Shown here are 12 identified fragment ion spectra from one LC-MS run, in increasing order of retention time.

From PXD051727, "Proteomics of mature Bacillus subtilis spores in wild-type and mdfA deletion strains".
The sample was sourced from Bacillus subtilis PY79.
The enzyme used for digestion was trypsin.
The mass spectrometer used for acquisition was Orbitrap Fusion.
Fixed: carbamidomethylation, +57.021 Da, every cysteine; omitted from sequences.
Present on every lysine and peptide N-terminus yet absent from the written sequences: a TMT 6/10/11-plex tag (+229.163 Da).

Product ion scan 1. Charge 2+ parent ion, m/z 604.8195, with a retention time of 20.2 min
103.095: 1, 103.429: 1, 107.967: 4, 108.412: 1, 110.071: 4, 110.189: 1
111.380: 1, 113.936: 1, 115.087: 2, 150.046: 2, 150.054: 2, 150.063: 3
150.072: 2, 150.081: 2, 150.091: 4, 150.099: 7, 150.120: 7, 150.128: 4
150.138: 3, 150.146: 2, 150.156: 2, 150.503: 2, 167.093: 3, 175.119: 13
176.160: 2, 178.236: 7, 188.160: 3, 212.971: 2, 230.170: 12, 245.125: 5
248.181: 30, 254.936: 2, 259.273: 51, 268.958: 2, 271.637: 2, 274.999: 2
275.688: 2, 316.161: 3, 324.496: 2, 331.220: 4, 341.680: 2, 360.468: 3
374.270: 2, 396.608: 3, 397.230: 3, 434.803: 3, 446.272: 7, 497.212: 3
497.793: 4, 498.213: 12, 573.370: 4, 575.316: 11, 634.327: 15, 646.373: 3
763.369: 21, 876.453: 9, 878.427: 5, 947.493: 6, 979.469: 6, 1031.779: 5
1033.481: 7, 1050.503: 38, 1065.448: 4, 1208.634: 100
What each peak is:
| m/z | ion |
|---|---|
| 175.119 | y1 |
| 230.170 | whole tag |
| 245.125 | y2-NH3 |
| 316.161 | y3-NH3 |
| 331.220 | b1 |
| 446.272 | y4 |
| 575.316 | y5 |
| 634.327 | b4 |
| 763.369 | b5 |
| 876.453 | b6 |
| 878.427 | y8 |
| 947.493 | b7 |
| 1208.634 | prec |
Candidate sequences:
1. TSTDEIASR (confidence 99%)

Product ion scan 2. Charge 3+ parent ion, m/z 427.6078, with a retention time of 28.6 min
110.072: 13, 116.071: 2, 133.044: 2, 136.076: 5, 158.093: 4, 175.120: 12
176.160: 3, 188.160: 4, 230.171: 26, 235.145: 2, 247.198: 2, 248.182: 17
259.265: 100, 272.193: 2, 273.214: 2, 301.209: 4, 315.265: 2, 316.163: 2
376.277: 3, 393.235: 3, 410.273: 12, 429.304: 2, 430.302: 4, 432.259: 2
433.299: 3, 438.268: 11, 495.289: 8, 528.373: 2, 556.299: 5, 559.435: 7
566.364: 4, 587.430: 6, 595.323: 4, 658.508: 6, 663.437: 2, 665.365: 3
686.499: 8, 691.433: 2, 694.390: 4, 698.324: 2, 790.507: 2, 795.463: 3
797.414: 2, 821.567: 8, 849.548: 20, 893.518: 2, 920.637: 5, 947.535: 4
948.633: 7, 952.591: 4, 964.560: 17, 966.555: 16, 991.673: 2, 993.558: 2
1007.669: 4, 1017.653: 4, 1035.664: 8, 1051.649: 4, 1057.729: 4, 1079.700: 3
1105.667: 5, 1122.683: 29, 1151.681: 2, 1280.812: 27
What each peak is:
| m/z | ion |
|---|---|
| 136.076 | Imm-Y |
| 158.093 | y1-NH3 |
| 175.120 | y1 |
| 230.171 | whole tag |
| 316.163 | y3-NH3 |
| 432.259 | y4 |
| 559.435 | a1 |
| 587.430 | b1 |
| 595.323 | y5 |
| 658.508 | a2 |
| 686.499 | b2 |
| 694.390 | y6 |
| 821.567 | a3 |
| 920.637 | a4 |
| 948.633 | b4 |
| 1007.669 | a5 |
| 1017.653 | b5-H2O |
| 1035.664 | b5 |
| 1280.812 | prec |
Candidate sequences:
1. KVYVSAR (confidence 99%)

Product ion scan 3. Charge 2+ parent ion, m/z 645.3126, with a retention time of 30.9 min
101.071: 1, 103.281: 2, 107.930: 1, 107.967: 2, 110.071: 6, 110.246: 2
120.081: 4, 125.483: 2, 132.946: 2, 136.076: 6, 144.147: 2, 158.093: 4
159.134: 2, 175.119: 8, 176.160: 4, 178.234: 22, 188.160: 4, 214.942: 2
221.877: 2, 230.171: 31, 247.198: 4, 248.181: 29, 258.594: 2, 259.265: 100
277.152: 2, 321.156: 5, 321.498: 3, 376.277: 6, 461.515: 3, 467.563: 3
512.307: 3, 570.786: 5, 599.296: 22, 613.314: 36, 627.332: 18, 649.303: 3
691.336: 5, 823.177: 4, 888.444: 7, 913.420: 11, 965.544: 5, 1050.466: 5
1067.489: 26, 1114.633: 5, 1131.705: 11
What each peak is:
| m/z | ion |
|---|---|
| 101.071 | Imm-Q |
| 120.081 | Imm-F |
| 136.076 | Imm-Y |
| 158.093 | y1-NH3 |
| 175.119 | y1 |
| 230.171 | whole tag |
| 321.156 | y2-NH3 |
| 512.307 | b3-CH4SO |
| 599.296 | y4 |
| 613.314 | prec-CH4SO++ |
| 627.332 | b4-CH4SO |
| 691.336 | b4 |
| 888.444 | b6-CH4SO |
| 913.420 | y7 |
Candidate sequences:
1. M[Oxidation]AQDFNYR (confidence 90%)

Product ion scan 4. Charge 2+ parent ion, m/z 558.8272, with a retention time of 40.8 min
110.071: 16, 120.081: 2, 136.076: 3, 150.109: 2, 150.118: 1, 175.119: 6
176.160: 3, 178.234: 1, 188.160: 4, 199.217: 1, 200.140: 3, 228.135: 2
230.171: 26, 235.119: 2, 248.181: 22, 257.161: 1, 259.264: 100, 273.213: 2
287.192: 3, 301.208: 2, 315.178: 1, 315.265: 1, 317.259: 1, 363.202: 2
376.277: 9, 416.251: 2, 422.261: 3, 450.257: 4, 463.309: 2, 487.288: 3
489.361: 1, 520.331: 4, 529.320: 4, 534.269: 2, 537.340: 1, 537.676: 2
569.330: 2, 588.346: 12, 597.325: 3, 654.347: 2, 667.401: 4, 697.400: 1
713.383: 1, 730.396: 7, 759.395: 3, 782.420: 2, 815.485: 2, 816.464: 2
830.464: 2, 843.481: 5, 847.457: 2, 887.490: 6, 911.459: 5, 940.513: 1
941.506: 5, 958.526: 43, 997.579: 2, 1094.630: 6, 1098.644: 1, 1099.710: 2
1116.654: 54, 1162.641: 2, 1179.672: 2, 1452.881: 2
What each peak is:
| m/z | ion |
|---|---|
| 175.119 | y1 |
| 230.171 | whole tag |
| 257.161 | y2-NH3 |
| 273.213 | a1 |
| 301.208 | b1 |
| 529.320 | b3 |
| 588.346 | y6 |
| 730.396 | b6 |
| 815.485 | a7 |
| 816.464 | y8 |
| 843.481 | b7 |
| 1116.654 | prec |
Candidate sequences:
1. AIDGSGLVR (confidence 90%)

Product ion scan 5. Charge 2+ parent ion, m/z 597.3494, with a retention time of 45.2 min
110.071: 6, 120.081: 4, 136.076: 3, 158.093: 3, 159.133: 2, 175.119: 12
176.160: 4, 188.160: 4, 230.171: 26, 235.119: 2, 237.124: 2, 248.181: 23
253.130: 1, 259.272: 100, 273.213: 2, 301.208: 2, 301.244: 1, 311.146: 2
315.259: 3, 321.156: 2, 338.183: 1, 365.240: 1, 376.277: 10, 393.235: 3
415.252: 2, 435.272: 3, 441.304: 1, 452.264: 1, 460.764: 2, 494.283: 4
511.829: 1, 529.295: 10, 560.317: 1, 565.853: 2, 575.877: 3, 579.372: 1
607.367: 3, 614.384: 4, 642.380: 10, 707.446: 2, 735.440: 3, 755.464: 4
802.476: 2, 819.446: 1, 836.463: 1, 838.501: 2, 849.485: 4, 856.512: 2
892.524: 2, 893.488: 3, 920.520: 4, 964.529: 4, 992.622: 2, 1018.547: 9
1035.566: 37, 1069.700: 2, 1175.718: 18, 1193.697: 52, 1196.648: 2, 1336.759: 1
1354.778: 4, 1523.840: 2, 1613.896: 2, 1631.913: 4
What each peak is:
| m/z | ion |
|---|---|
| 136.076 | Imm-Y |
| 158.093 | y1-NH3 |
| 175.119 | y1 |
| 230.171 | whole tag |
| 273.213 | a1 |
| 301.208 | b1 |
| 321.156 | y2-NH3 |
| 338.183 | y2 |
| 415.252 | b3 |
| 529.295 | b4 |
| 614.384 | a5 |
| 642.380 | b5 |
| 755.464 | b6 |
| 819.446 | y7-NH3 |
| 836.463 | y7 |
| 838.501 | b7-H2O |
| 856.512 | b7 |
| 893.488 | y8 |
Candidate sequences:
1. AGGNLLTYR (confidence 90%)

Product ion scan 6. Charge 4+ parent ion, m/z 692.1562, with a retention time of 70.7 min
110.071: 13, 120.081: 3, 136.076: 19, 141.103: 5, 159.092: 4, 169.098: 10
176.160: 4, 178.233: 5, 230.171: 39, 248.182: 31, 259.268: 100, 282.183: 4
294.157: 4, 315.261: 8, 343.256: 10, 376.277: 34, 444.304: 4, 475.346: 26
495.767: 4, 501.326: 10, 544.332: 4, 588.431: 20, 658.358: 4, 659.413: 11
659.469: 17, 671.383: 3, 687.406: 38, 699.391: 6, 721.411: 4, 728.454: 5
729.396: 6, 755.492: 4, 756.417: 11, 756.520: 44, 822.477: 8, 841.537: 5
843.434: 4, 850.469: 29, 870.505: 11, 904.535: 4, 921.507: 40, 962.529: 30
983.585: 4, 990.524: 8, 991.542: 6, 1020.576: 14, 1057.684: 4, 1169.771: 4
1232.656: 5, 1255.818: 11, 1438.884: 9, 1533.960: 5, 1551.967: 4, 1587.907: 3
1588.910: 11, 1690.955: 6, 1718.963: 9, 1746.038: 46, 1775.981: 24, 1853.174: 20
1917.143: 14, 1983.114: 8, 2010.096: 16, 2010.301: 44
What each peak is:
| m/z | ion |
|---|---|
| 110.071 | Imm-H |
| 136.076 | Imm-Y |
| 141.103 | internal PA-CO |
| 159.092 | Imm-W |
| 169.098 | internal PA |
| 230.171 | whole tag |
| 282.183 | internal PAI |
| 315.261 | a1 |
| 343.256 | b1 |
| 376.277 | y1 |
| 444.304 | b2 |
| 475.346 | y2 |
| 501.326 | b3 |
| 544.332 | internal KEG |
| 588.431 | y3 |
| 659.413 | a4 |
| 659.469 | y4 |
| 687.406 | b4 |
| 699.391 | internal PDKE |
| 756.417 | internal PDKEG |
| 756.520 | y5 |
| 822.477 | a5 |
| 850.469 | b5 |
| 921.507 | b6 |
| 1020.576 | b7 |
| 1232.656 | b9 |
| 1533.960 | y10 |
| 1690.955 | a11 |
| 1718.963 | b11 |
| 1746.038 | y12 |
| 1775.981 | b12 |
| 2010.096 | b14 |
Candidate sequences:
1. ITGWYAVPDKEGPHPAIVK (confidence 99%)

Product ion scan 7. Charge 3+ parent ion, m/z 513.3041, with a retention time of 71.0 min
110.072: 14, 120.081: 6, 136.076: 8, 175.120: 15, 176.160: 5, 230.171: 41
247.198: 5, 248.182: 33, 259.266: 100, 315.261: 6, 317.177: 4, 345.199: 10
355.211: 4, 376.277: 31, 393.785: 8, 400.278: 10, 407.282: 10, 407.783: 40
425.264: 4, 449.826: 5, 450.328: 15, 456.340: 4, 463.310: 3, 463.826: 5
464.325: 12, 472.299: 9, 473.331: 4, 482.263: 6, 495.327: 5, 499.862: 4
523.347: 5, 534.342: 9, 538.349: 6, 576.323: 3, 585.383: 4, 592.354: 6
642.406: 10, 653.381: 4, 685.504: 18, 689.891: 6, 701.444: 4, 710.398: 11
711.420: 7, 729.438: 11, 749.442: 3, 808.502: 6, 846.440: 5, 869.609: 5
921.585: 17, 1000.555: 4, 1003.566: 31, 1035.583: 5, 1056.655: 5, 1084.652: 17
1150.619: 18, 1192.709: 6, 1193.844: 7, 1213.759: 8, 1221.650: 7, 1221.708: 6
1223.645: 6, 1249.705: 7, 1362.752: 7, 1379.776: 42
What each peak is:
| m/z | ion |
|---|---|
| 110.072 | Imm-H |
| 175.120 | y1 |
| 230.171 | whole tag |
| 315.261 | a1 |
| 425.264 | y3 |
| 472.299 | b2 |
| 538.349 | y4 |
| 585.383 | b3 |
| 642.406 | b4 |
| 653.381 | y5 |
| 701.444 | a5 |
| 710.398 | y6 |
| 729.438 | b5 |
| 1000.555 | b8 |
Candidate sequences:
1. LELGSVGDIIHR (confidence 90%)

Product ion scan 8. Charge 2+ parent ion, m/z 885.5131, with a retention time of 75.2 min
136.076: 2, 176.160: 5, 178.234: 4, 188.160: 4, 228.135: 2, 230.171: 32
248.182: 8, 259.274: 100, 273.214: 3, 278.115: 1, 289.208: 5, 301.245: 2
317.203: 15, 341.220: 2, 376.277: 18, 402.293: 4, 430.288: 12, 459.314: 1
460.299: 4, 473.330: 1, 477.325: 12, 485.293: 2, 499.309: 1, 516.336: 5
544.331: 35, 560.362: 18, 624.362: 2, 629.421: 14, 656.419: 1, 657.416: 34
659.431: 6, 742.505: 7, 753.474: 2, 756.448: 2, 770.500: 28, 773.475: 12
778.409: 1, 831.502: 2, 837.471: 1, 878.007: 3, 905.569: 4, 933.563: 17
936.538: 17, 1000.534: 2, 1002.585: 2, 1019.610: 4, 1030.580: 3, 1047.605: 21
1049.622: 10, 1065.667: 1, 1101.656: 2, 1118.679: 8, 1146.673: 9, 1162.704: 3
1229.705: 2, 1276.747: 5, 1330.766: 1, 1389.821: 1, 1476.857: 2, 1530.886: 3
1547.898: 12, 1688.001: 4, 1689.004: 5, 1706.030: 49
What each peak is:
| m/z | ion |
|---|---|
| 136.076 | Imm-Y |
| 230.171 | whole tag |
| 289.208 | a1 |
| 317.203 | b1 |
| 341.220 | internal LNL |
| 376.277 | y1 |
| 402.293 | a2 |
| 430.288 | b2 |
| 459.314 | y2-H2O |
| 460.299 | y2-NH3 |
| 477.325 | y2 |
| 516.336 | a3 |
| 544.331 | b3 |
| 560.362 | y3-CH4SO |
| 624.362 | y3 |
| 629.421 | a4 |
| 657.416 | b4 |
| 659.431 | y4-CH4SO |
| 742.505 | a5 |
| 753.474 | b5-NH3 |
| 770.500 | b5 |
| 773.475 | y5-CH4SO |
| 837.471 | y5 |
| 905.569 | a6 |
| 933.563 | b6 |
| 936.538 | y6-CH4SO |
| 1000.534 | y6 |
| 1019.610 | a7 |
| 1030.580 | b7-NH3 |
| 1047.605 | b7 |
| 1049.622 | y7-CH4SO |
| 1118.679 | a8 |
| 1146.673 | b8 |
| 1162.704 | y8-CH4SO |
| 1276.747 | y9-CH4SO |
| 1330.766 | b10-CH4SO |
Candidate sequences:
1. SLNLLYNVM[Oxidation]TK (confidence 99%)

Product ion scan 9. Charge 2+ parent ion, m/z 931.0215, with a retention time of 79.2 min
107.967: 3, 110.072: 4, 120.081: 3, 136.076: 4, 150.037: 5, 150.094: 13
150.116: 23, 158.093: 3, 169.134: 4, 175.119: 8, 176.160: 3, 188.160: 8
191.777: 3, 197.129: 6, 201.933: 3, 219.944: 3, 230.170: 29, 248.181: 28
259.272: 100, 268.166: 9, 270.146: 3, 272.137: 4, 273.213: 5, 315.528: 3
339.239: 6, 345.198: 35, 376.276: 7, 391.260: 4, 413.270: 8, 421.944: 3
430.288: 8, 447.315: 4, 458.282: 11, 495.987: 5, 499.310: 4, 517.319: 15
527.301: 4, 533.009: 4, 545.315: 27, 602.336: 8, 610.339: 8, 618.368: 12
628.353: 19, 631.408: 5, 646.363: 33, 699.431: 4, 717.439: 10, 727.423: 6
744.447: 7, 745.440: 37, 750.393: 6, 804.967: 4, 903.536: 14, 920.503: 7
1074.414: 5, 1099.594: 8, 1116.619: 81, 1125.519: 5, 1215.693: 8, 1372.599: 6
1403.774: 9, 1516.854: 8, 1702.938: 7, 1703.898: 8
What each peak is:
| m/z | ion |
|---|---|
| 120.081 | Imm-F |
| 158.093 | y1-NH3 |
| 169.134 | internal VP-CO |
| 175.119 | y1 |
| 197.129 | internal VP |
| 230.170 | whole tag |
| 268.166 | internal PVA |
| 272.137 | y2-NH3 |
| 345.198 | b1 |
| 430.288 | a2 |
| 458.282 | b2 |
| 517.319 | a3 |
| 527.301 | b3-H2O |
| 545.315 | b3 |
| 618.368 | a4 |
| 628.353 | b4-H2O |
| 646.363 | b4 |
| 717.439 | a5 |
| 727.423 | b5-H2O |
| 745.440 | b5 |
| 750.393 | y7 |
| 920.503 | y9 |
| 1099.594 | y11-NH3 |
| 1116.619 | y11 |
| 1215.693 | y12 |
| 1403.774 | y14 |
| 1516.854 | y15 |
Candidate sequences:
1. DLSTVPVAVGFGISNR (confidence 99%)

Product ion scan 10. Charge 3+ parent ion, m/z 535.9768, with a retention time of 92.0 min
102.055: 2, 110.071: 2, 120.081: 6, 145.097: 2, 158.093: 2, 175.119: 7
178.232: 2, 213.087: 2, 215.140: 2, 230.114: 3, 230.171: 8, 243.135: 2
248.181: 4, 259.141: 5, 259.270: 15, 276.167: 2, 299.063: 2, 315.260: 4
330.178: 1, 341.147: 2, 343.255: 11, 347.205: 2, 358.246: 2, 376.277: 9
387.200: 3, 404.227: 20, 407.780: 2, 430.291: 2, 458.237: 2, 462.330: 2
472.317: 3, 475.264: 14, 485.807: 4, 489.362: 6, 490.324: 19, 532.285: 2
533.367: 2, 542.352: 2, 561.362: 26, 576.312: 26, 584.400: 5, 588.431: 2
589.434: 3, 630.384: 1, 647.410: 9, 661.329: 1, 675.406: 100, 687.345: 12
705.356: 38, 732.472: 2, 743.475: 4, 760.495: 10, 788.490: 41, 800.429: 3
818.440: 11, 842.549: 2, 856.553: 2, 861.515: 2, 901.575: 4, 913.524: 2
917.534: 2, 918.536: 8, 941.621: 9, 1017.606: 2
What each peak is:
| m/z | ion |
|---|---|
| 102.055 | Imm-E |
| 120.081 | Imm-F |
| 158.093 | y1-NH3 |
| 175.119 | y1 |
| 215.140 | internal LE-CO |
| 230.114 | internal TAG |
| 230.171 | whole tag |
| 243.135 | internal LE |
| 259.141 | y2-NH3 |
| 276.167 | y2 |
| 315.260 | a1 |
| 330.178 | y3-NH3 |
| 343.255 | b1 |
| 347.205 | y3 |
| 387.200 | y4-NH3 |
| 404.227 | y4 |
| 458.237 | y5-NH3 |
| 462.330 | a2 |
| 472.317 | b2-H2O |
| 475.264 | y5 |
| 490.324 | b2 |
| 533.367 | a3 |
| 561.362 | b3 |
| 576.312 | y6 |
| 647.410 | a4 |
| 675.406 | b4 |
| 687.345 | y7-H2O |
| 705.356 | y7 |
| 760.495 | a5 |
| 788.490 | b5 |
| 800.429 | y8-H2O |
| 818.440 | y8 |
| 901.575 | b6 |
Candidate sequences:
1. LFANLLETAGATR (confidence 99%)

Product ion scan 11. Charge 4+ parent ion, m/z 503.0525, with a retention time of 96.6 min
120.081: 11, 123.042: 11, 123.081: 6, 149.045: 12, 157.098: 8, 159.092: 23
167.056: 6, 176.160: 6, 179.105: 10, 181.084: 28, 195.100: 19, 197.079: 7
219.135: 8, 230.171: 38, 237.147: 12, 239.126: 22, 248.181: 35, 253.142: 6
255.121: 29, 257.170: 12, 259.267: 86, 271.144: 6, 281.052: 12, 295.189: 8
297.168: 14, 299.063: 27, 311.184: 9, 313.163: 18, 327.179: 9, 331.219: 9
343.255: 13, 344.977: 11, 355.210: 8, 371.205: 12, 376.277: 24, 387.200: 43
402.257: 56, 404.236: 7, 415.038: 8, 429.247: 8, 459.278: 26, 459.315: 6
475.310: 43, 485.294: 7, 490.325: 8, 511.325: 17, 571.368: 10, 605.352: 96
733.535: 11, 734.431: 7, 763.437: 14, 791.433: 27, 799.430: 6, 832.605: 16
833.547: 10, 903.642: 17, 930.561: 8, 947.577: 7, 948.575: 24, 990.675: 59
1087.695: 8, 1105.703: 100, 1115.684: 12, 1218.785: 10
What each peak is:
| m/z | ion |
|---|---|
| 120.081 | Imm-F |
| 159.092 | Imm-W |
| 230.171 | whole tag |
| 343.255 | b1 |
| 376.277 | y1 |
| 490.325 | b2 |
| 605.352 | b3 |
| 733.535 | y2 |
| 763.437 | a4 |
| 791.433 | b4 |
| 832.605 | y3 |
| 903.642 | y4 |
| 990.675 | y5 |
| 1087.695 | y6-H2O |
| 1105.703 | y6 |
| 1218.785 | y7 |
Candidate sequences:
1. LFDWIDSAVKK (confidence 90%)

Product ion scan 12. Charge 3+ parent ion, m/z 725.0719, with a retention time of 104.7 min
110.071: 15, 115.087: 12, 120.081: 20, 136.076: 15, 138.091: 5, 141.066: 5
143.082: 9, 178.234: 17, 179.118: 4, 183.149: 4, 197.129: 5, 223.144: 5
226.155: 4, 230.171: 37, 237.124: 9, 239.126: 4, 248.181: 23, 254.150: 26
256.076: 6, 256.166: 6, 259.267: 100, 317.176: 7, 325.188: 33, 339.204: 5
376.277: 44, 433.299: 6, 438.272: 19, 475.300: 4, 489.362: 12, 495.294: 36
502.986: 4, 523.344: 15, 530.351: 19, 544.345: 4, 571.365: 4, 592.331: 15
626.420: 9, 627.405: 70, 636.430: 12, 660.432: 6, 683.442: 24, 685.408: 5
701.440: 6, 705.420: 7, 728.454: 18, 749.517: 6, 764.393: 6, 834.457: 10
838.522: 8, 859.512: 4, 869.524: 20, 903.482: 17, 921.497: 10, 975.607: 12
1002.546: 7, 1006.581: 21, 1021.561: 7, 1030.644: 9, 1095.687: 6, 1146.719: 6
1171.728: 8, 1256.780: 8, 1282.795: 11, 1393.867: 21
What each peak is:
| m/z | ion |
|---|---|
| 120.081 | Imm-F |
| 136.076 | Imm-Y |
| 230.171 | whole tag |
| 376.277 | y1 |
| 523.344 | y2 |
| 592.331 | b3 |
| 636.430 | y3 |
| 705.420 | b4 |
| 749.517 | y4 |
| 834.457 | b5 |
| 903.482 | b6-H2O |
| 921.497 | b6 |
| 1002.546 | b7-H2O |
Candidate sequences:
1. AYQIESVPCFLLFK (confidence 90%)